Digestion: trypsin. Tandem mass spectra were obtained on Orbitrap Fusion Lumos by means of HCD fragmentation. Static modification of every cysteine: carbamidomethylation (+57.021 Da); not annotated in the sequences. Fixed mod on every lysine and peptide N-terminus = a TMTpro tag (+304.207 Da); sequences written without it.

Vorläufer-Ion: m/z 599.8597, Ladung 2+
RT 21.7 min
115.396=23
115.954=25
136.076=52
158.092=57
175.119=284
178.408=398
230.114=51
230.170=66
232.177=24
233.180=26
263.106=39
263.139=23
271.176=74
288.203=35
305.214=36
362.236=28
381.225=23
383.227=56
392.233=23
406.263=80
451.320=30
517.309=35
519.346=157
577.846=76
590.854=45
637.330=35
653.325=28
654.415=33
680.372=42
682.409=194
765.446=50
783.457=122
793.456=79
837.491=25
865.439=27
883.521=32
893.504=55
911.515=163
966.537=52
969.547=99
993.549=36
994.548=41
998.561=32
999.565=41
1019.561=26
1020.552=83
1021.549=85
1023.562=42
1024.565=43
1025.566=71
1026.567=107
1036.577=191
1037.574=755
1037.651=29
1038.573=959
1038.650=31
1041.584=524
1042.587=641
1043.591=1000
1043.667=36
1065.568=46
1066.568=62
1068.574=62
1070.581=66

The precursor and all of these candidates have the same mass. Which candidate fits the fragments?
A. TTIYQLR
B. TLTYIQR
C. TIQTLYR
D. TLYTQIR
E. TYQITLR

D, peptide TLYTQIR. For the b and y ions, the match counts are 6 for A, 6 for B, 5 for C, 10 for D and 5 for E.

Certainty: 99%
What each peak is:
136.076,imm(Y)
158.092,y1-NH3
175.119,y1
271.176,y2-NH3
288.203,y2
305.214,cleaved tag
406.263,b1
517.309,y4
519.346,b2
590.854,precursor-H2O^2
654.415,a3
680.372,y5
682.409,b3
765.446,b4-H2O
783.457,b4
793.456,y6
883.521,a5
893.504,b5-H2O
911.515,b5